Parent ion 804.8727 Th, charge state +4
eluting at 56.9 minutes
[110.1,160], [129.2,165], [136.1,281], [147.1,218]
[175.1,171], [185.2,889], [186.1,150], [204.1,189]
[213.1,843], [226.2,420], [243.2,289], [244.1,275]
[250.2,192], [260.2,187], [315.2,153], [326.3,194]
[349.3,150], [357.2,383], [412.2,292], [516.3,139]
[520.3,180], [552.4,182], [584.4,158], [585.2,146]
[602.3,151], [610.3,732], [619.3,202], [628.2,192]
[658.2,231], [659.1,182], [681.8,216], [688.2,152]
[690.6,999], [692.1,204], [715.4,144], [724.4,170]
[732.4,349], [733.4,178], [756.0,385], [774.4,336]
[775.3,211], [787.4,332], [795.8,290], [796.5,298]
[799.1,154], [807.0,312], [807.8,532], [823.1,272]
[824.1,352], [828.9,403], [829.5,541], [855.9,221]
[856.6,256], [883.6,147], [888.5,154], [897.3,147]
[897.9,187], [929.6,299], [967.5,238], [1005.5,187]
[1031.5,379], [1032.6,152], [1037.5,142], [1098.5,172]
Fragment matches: 175.1 = y_1+, 1031.5 = y_9+, 516.3 = y_9++, 690.6 = y_12++, 756.0 = y_13++, 855.9 = y_15++, 1037.5 = y_18++, 883.6 = y_23+++, 213.1 = b_2+, 326.3 = b_3+, 732.4 = b_6+, 829.5 = b_7+, 715.4 = b_6-NH3+, 185.2 = a_2+, 692.1 = y_6+ or y_18+++, 929.6 = y_16++ or a_8+, 110.1 = imm H, 136.1 = imm Y, 733.4 = b_6+ iso1, 1032.6 = y_9+ iso1
Candidate sequences:
#1 LVIENYPQGESEM(+15.99)VTMPNHPNKPEM(+15.99)GSR 95%
PTMs: oxidation on M13 and oxidation on M25; Explained intensity: 39%; Cleavages seen: 11 of 27; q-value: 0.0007; Neutral mass: 3215.462 Da; Order not fixed by the main ion series: L1-V2, E4-N5, Q8-E10, S11-M13, V14-T15, P17-H19, P20-S27

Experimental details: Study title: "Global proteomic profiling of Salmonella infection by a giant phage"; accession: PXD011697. Sample origin: Salmonella phage SPN3US. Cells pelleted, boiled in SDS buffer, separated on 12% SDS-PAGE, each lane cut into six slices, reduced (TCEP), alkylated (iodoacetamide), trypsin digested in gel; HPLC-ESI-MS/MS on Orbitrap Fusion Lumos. Sample conditions: material: cells; medium: M9CA medium with glucose. Cleavage enzyme: trypsin. Which instrument? Orbitrap Fusion Lumos. Low-resolution MS/MS; allow 0.5 m/z on fragment masses.